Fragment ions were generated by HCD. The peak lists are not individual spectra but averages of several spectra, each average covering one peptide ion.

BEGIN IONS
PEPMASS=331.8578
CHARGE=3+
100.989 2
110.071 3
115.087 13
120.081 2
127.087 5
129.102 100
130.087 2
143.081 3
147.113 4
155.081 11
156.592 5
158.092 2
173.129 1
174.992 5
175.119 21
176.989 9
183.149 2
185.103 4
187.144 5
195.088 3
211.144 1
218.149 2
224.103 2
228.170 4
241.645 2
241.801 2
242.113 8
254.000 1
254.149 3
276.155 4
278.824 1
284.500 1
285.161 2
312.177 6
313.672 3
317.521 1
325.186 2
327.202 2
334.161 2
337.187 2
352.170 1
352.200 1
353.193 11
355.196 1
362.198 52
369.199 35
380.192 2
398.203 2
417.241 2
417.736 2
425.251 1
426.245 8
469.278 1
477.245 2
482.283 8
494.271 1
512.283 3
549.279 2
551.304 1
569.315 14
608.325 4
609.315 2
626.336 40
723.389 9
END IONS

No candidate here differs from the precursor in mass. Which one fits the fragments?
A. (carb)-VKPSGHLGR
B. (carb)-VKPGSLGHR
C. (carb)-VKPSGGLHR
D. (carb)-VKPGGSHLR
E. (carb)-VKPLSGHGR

Option B: (carb)-VKPGSLGHR.

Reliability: very high, 99%
What each peak is:
| m/z | ion |
|---|---|
| 362.198 | y7²⁺ |
| 626.336 | y6 |
| 369.199 | y3 |
| 175.119 | y1 |
| 569.315 | y5 |
| 115.087 | a1 |
| 353.193 | y7-H2O²⁺ |
| 155.081 | PG internal |
| 723.389 | y7 |
| 426.245 | y8²⁺ |
| 482.283 | y4 |
| 242.113 | PGS internal |
| 312.177 | y2 |
| 156.592 | y2²⁺ |
| 127.087 | b2-H2O²⁺ |
| 185.103 | y3²⁺ |
| 276.155 | y5-H2O²⁺ |
| 195.088 | GH internal |
| 254.149 | b2-NH3 |
| 110.071 | Imm-H |
| 512.283 | b5 |
| 313.672 | y6²⁺ |
| 143.081 | b1 |
| 241.801 | y7³⁺ |
| 241.645 | y4²⁺ |
| 224.103 | PGS-H2O internal |
| 158.092 | y1-NH3 |
| 417.736 | y8-NH3²⁺ |
| 609.315 | y6-NH3 |
| 549.279 | PGSLGH internal |
| 285.161 | y5²⁺ |
| 417.241 | y8-H2O²⁺ |
| 284.500 | y8³⁺ |
| 551.304 | y5-H2O |
| 494.271 | b5-H2O |
| 355.196 | PGSL internal |
| 352.170 | y3-NH3 |
| 425.251 | b4 |